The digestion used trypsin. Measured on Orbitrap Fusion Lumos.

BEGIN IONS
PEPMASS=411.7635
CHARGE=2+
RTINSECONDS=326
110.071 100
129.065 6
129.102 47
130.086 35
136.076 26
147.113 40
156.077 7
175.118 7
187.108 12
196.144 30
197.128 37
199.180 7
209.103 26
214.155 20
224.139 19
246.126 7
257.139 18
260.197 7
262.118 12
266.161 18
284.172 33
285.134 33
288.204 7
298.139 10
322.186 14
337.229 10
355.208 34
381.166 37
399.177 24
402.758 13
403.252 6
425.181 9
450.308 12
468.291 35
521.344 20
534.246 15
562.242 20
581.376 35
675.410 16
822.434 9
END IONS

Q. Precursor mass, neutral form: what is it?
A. 821.512 Da, from (m/z − 1.00728) × 2.

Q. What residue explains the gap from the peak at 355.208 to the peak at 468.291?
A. Gap: 113.083 | Match: leucine or isoleucine (L/I) | Residue mass: 113.084

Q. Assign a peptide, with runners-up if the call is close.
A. QLLLAHK, 99%

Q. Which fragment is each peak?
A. 110.071 Imm-H | 129.102 y1-H2O | 130.086 y1-NH3 | 147.113 y1 | 209.103 int. AH | 214.155 a2 | 224.139 b2-H2O | 266.161 y2-H2O | 284.172 y2 | 322.186 int. LAH | 355.208 y3 | 402.758 precursor-H2O++ | 403.252 precursor-NH3++ | 450.308 b4-H2O | 468.291 y4 | 521.344 b5-H2O | 581.376 y5

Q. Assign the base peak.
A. At m/z 110.071: Imm-H, corresponding to the immonium ion of histidine.

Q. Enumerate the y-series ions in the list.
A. y1, y2, y3, y4 and y5.

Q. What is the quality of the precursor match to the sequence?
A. theoretical_mz=411.7634; error=+0.2 ppm.